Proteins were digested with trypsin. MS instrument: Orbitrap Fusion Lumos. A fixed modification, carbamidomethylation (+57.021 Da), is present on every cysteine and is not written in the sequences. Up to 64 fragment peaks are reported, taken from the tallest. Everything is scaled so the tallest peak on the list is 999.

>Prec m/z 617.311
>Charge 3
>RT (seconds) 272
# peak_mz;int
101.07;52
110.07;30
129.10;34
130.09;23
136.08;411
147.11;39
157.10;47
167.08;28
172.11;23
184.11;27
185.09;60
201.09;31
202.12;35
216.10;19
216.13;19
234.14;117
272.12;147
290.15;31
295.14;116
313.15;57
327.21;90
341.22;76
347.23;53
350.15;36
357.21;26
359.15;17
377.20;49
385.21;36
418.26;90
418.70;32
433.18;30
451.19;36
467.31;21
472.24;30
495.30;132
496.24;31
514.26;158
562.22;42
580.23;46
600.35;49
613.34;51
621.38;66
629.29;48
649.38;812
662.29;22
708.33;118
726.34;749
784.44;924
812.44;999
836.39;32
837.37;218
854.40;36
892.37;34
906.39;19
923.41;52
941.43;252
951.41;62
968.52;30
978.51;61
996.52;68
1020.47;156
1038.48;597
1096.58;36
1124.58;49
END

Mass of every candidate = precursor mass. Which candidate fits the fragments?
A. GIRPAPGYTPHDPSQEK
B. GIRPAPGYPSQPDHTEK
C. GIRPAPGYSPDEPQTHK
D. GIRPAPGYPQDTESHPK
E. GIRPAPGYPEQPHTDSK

Best fit: B

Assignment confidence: 99%
Matched peaks:
y1+ 147.11
y3+ 377.20
y4+ 514.26
y5+ 629.29
y6+ 726.34
y7+ 854.40
y8+ 941.43
y9+ 1038.48
b3+ 327.21
b5+ 495.30
b7+ 649.38
b8+ 812.44
b10+ 996.52
b11+ 1124.58
y1-H2O+ 129.10
y1-NH3+ 130.09
y6-H2O+ 708.33
y7-H2O+ 836.39
y7-NH3+ 837.37
y7-H2O++ 418.70
y9-H2O+ 1020.47
b10-H2O+ 978.51
a5+ 467.31
a7+ 621.38
a8+ 784.44
a10+ 968.52
a11+ 1096.58
internal PS-CO 157.10
internal PS-H2O 167.08
internal PS 185.09
internal SQ 216.10
internal PSQ-H2O 295.14
internal PSQ 313.15
internal PDH 350.15
internal PDHT 451.19
internal PDHTE 580.23
internal PSQPDH 662.29
immonium Q 101.07
immonium H 110.07
immonium Y 136.08